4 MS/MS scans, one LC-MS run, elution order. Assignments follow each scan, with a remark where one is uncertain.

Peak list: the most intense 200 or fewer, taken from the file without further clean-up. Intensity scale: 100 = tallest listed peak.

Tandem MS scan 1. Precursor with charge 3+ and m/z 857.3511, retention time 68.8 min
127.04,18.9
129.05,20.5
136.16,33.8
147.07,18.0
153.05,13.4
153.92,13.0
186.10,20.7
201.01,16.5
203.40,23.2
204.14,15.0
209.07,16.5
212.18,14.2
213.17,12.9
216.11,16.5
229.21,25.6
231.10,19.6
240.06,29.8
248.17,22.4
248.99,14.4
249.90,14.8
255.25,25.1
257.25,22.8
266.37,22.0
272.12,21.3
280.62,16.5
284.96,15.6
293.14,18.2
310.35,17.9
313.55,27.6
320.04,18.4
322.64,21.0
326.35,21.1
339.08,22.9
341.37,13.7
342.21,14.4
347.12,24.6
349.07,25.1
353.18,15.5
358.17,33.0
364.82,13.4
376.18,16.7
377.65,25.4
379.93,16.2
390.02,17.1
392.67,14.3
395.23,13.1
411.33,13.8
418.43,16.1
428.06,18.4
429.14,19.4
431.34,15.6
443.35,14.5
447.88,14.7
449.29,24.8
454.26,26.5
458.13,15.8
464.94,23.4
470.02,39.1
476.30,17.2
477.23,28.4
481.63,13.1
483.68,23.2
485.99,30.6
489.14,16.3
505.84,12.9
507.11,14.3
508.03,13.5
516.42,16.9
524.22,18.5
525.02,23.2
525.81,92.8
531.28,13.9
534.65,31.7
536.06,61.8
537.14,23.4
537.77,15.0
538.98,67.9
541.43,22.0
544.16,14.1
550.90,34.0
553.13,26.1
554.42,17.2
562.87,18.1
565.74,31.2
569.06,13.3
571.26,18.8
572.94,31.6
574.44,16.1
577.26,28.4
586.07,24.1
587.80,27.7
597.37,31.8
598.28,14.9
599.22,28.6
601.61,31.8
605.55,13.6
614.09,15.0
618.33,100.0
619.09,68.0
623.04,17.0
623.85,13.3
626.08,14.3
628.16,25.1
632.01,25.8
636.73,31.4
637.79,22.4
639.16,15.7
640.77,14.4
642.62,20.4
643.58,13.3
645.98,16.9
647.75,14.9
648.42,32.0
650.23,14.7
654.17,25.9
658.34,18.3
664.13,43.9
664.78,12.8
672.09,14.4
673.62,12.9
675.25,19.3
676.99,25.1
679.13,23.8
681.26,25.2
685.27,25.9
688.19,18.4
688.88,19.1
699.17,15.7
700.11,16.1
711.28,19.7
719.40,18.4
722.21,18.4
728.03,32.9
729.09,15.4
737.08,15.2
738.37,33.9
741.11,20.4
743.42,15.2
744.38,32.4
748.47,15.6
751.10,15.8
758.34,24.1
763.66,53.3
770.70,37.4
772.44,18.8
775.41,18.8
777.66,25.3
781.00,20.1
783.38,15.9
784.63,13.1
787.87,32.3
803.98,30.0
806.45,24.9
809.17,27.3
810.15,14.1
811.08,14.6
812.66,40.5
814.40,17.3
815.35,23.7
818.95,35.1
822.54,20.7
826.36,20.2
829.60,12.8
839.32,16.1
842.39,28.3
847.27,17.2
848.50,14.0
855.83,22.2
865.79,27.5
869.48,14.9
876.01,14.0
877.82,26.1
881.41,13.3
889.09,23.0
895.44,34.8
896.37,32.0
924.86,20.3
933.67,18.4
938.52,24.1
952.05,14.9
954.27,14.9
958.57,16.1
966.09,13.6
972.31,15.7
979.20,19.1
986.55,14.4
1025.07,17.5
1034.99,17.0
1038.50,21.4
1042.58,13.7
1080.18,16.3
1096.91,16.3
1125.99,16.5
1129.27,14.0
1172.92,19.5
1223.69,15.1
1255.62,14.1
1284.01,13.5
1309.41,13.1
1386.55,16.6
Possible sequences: not identified

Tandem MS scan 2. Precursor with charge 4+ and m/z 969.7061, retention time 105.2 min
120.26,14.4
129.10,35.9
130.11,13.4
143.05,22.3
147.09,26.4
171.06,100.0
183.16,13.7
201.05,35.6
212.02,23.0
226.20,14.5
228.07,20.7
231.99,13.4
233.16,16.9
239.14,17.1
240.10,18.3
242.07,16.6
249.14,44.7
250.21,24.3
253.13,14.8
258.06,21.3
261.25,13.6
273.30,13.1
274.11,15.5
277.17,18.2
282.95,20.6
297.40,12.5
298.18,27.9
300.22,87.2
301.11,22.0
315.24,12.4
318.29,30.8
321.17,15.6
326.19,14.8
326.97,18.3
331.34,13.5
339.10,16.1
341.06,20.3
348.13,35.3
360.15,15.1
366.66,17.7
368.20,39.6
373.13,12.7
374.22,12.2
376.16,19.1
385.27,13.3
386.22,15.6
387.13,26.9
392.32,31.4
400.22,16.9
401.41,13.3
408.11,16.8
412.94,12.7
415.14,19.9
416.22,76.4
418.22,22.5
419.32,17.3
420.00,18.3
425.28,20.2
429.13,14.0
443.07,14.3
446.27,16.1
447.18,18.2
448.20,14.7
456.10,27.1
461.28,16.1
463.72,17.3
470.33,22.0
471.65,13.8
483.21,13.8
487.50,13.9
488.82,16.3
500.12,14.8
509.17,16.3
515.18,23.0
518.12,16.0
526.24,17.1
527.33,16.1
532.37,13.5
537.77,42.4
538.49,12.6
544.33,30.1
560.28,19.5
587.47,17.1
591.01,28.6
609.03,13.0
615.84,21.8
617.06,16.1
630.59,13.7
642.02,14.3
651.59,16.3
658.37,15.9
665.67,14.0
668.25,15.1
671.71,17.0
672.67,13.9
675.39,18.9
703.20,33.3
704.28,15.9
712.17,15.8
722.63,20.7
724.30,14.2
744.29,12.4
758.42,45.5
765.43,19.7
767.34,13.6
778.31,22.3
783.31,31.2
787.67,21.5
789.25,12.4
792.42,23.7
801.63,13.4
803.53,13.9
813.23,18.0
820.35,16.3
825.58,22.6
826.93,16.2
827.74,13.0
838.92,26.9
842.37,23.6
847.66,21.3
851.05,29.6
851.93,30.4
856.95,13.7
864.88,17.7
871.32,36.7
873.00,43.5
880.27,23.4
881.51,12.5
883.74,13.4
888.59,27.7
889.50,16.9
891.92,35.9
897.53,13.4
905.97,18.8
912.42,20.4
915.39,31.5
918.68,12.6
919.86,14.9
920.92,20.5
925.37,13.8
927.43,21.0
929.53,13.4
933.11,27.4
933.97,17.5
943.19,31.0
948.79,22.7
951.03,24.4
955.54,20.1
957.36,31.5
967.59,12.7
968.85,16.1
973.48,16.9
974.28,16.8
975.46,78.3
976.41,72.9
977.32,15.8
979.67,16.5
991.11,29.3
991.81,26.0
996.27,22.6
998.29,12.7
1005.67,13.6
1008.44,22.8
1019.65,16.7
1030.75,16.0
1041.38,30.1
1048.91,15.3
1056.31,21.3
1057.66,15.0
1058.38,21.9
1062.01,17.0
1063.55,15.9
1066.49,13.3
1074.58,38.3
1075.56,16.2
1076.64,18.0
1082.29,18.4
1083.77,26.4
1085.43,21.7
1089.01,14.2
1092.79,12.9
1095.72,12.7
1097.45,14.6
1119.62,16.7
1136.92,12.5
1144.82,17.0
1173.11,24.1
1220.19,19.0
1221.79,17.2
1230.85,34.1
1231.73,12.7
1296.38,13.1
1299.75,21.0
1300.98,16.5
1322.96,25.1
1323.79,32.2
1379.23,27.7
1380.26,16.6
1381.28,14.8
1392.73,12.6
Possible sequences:
* VAEFLGSTSQISDTEFEHDPEASS[Phospho]GVVSSEQKPTAK at M+1 (0.45)
* VAEFLGSTSQISDTEFEHDPEAS[Phospho]SGVVSSEQKPTAK at M+1 (0.40)
The doubt is over which residue is modified.
Taxon: Saccharomyces cerevisiae
Interpreted peaks for the leading candidate: 171.06 b(2), 300.22 b(3), 975.46 y(9), 416.22 y(4), 537.77 y(10)++, 1074.58 y(10), 129.10 y(1)-H2O, 1230.85 y(12) or b(23)-H2O++, 544.33 y(5), 147.09 y(1), 560.28 b(5), 1220.19 y(22)++ or b(34)+++, 447.18 b(4), 1075.56 y(10) iso1

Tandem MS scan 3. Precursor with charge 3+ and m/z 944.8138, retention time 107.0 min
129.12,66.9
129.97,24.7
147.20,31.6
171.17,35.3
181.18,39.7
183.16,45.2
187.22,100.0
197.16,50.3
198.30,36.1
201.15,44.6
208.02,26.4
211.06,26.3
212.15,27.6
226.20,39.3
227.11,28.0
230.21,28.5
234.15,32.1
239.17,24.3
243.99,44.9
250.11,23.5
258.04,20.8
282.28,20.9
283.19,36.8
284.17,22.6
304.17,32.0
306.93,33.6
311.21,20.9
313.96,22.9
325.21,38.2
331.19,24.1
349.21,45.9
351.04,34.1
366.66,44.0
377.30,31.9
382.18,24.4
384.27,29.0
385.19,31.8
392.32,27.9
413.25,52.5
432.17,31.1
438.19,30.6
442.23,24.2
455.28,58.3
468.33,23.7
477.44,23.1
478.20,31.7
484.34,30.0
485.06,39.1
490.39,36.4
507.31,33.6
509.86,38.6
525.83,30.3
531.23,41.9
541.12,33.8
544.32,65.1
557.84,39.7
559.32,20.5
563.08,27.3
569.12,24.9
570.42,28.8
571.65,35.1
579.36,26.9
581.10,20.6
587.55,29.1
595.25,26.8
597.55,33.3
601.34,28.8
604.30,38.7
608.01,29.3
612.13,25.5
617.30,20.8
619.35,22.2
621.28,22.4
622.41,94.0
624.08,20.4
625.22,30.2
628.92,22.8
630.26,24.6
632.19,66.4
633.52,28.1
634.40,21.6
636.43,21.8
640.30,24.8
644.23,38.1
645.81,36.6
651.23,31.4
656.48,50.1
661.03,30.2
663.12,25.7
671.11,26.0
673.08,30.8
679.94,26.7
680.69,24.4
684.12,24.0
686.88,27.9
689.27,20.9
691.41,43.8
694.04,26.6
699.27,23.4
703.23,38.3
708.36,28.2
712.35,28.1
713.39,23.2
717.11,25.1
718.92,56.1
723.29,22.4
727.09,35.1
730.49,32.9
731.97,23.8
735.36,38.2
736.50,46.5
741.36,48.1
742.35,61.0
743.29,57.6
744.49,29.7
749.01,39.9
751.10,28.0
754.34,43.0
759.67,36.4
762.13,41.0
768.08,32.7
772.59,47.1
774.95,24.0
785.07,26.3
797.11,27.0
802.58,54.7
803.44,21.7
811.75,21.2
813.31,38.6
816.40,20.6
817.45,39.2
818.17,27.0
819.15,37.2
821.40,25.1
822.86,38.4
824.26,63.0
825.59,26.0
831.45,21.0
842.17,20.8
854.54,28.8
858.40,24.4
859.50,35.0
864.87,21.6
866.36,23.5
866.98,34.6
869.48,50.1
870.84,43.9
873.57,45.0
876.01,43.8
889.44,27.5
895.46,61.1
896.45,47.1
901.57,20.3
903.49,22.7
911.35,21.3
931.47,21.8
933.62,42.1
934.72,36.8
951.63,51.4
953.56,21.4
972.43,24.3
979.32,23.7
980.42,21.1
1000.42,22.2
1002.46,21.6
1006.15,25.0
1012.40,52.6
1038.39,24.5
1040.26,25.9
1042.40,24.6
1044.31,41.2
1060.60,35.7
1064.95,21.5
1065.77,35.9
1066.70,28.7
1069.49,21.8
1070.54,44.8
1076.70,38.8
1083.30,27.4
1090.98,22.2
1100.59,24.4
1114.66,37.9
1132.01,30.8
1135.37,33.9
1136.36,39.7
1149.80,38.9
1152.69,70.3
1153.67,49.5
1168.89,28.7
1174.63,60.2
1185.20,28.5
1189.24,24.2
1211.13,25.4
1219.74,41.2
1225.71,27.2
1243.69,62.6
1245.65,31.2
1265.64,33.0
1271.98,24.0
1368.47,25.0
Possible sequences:
* T[Phospho]PNAVYREENSPIQSPVQPILSSPK at M+1 (0.65)
* TPNAVYREENS[Phospho]PIQSPVQPILSSPK at M+1 (0.30)
The doubt is over which residue is modified.
Taxon: Saccharomyces cerevisiae
Interpreted peaks for the leading candidate: 1152.69 y(11), 869.48 y(8), 1153.67 y(11) iso1, 741.36 y(7), 243.99 y(2), 531.23 y(5), 644.23 y(6), 1065.77 y(10), 1135.37 y(20)++, 147.20 y(1), 1066.70 y(10) iso1, 563.08 b(5), 1042.40 b(9)-H3PO4, 331.19 y(3)

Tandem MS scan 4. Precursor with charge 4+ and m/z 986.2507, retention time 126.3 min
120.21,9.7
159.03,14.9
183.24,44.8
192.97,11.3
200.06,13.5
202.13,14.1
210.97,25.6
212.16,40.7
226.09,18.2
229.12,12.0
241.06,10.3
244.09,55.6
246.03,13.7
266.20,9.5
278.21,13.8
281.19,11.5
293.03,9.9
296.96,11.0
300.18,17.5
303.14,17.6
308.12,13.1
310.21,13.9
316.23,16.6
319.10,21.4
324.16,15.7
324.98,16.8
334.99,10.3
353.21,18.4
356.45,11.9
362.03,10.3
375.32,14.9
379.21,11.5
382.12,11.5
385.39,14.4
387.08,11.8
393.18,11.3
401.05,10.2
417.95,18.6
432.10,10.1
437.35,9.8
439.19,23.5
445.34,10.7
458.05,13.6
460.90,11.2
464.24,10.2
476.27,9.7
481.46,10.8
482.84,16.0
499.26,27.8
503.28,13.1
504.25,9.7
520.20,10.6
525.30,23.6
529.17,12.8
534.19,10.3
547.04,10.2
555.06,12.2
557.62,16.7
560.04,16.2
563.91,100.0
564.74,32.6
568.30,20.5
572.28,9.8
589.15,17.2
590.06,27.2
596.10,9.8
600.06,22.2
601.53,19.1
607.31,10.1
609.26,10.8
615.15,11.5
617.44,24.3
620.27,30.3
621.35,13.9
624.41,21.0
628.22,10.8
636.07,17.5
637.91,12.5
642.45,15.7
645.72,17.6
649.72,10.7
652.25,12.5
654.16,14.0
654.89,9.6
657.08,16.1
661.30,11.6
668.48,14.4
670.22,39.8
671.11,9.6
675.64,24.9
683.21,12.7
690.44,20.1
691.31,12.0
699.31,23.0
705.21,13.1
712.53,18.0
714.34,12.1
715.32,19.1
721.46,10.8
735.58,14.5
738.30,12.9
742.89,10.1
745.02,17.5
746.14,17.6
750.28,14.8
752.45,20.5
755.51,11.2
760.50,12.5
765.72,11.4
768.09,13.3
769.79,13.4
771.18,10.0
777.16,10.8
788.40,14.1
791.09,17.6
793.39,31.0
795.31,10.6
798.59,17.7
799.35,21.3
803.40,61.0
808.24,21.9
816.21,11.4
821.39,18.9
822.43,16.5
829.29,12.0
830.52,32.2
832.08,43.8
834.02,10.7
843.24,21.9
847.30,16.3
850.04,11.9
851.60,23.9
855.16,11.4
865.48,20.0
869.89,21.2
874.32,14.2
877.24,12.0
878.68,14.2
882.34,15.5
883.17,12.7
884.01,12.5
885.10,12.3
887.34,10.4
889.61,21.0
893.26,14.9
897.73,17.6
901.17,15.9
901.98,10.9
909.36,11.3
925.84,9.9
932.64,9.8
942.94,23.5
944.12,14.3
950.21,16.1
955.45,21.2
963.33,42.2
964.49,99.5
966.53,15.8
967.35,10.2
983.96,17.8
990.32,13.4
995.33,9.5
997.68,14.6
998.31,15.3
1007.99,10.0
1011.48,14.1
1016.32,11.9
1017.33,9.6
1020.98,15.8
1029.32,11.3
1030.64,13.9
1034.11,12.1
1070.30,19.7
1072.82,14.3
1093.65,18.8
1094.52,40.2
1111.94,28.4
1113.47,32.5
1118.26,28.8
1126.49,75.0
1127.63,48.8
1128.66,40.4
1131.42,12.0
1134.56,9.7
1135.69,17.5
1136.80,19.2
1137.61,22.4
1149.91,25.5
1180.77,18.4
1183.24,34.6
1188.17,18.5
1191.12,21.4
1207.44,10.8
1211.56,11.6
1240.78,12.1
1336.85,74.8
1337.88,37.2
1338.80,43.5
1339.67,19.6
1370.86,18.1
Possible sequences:
* ASAFSNNTAPS[Phospho]TSNNIGSNTPPAPLLPLPSLSQQNKPK at M+1 (0.20)
* ASAFSNNTAPSTSNNIGSNT[Phospho]PPAPLLPLPSLSQQNKPK at M+1 (0.20)
* ASAFSNNTAPSTSNNIGS[Phospho]NTPPAPLLPLPSLSQQNKPK at M+1 (0.15)
* ASAFSNNTAPSTS[Phospho]NNIGSNTPPAPLLPLPSLSQQNKPK at M+1 (0.15)
The doubt is over which residue is modified.
Interpreted peaks for the leading candidate: 563.91 y(10)++, 1126.49 y(10), 1336.85 y(12), 244.09 y(2), 1127.63 y(10) iso1, 963.33 y(18)++, 212.16 b(3)-H2O, 1337.88 y(12) iso1, 830.52 y(15)++, 793.39 b(8), 159.03 b(2), 464.24 b(5), 120.21 immonium F

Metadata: Organism of origin: Saccharomyces cerevisiae. Peptides were generated by digestion with trypsin. Tandem mass spectra were obtained on Orbitrap Fusion Lumos. Fragment m/z values are accurate only to about 0.5.